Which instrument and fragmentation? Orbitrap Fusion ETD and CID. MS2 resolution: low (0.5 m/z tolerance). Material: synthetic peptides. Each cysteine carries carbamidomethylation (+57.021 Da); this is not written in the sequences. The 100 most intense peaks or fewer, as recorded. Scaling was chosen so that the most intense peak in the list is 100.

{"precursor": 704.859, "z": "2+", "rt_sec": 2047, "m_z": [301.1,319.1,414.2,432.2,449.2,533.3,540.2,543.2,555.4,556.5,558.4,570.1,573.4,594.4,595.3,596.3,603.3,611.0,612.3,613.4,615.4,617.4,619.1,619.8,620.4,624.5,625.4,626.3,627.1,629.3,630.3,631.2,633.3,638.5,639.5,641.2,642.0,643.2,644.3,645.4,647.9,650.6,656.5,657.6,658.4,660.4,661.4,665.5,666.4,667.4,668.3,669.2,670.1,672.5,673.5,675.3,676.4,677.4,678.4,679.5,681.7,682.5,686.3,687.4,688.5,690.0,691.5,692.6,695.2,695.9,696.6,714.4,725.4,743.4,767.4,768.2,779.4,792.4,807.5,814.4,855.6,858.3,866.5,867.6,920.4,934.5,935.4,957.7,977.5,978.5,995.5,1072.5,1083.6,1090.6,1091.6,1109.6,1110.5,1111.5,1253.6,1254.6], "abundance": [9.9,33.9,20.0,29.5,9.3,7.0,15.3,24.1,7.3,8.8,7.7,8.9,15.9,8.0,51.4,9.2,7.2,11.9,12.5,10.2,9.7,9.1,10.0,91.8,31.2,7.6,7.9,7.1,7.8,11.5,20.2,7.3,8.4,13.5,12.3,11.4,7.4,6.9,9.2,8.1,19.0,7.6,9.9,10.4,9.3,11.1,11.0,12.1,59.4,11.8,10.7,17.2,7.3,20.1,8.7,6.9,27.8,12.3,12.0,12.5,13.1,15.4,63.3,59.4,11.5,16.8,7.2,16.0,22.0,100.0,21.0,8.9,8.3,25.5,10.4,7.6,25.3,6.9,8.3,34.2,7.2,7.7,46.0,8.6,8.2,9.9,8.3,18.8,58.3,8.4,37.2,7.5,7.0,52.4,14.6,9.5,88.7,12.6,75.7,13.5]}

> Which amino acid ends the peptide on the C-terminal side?
Residue: histidine (H).

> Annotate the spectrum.
319.1 (y2+) | 432.2 (y3+) | 595.3 (y4+) | 666.4 (y5+) | 779.4 (y6+) | 866.5 (y7+) | 995.5 (y8+) | 1110.5 (y9+) | 619.8 (y10++) | 676.4 (y11++) | 414.2 (b4+) | 543.2 (b5+) | 630.3 (b6+) | 743.4 (b7+) | 814.4 (b8+) | 977.5 (b9+) | 1090.6 (b10+) | 1253.6 (b11+) | 301.1 (y2-H2O+) | 612.3 (b6-H2O+) | 725.4 (b7-H2O+) | 1072.5 (b10-H2O+) | 695.9 (p-H2O++) | 596.3 (y4+ iso1) | 631.2 (b6+ iso1) | 667.4 (y5+ iso1) | 867.6 (y7+ iso1) | 978.5 (b9+ iso1) | 1091.6 (b10+ iso1) | 1111.5 (y9+ iso1) | 1254.6 (b11+ iso1)

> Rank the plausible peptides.
GLKDESLAYIYH, confident, 99%

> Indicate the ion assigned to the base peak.
The peak at m/z 695.9 is p-H2O++: the whole peptide after loss of water.

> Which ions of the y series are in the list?
y2, y3, y4, y5, y6, y7, y8, y9, y10 and y11.